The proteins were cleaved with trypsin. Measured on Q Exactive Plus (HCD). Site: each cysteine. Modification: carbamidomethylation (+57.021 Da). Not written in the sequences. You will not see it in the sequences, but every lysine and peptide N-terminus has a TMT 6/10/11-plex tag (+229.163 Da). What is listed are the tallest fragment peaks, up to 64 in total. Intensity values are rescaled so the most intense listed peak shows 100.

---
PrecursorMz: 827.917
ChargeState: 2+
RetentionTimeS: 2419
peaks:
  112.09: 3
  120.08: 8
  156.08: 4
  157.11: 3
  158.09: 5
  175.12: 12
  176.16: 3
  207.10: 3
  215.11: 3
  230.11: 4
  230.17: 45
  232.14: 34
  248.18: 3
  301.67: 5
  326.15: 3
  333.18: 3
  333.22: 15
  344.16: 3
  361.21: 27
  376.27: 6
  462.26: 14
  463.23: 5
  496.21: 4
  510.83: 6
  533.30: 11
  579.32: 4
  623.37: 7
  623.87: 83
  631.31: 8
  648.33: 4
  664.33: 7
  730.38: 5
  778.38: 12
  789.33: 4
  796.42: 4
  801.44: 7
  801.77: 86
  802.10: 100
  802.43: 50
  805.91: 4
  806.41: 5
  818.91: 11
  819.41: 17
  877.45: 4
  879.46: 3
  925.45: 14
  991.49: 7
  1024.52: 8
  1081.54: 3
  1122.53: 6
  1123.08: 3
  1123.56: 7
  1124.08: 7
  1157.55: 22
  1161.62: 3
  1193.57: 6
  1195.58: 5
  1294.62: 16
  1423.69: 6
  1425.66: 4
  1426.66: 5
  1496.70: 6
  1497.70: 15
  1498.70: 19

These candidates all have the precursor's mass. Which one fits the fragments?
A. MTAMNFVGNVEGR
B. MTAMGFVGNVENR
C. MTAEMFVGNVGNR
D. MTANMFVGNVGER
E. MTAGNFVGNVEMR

Best fit: A
Count the b and y ions that match: 18 for A, 11 for B, 7 for C, 15 for D and 7 for E.

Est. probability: 99%
Peak labels: 175.12 y1, 232.14 y2, 631.31 y6, 730.38 y7, 877.45 y8, 991.49 y9, 1122.53 y10, 1193.57 y11, 361.21 b1, 462.26 b2, 533.30 b3, 664.33 b4, 778.38 b5, 925.45 b6, 1024.52 b7, 1081.54 b8, 1195.58 b9, 1423.69 b11, 157.11 y1-18, 158.09 y1-17, 215.11 y2-17, 344.16 y3-17, 333.22 a1, 818.91 precursor-18(2+), 819.41 precursor-17(2+), 112.09 Imm-R-17, 120.08 Imm-F, 230.17 intact tag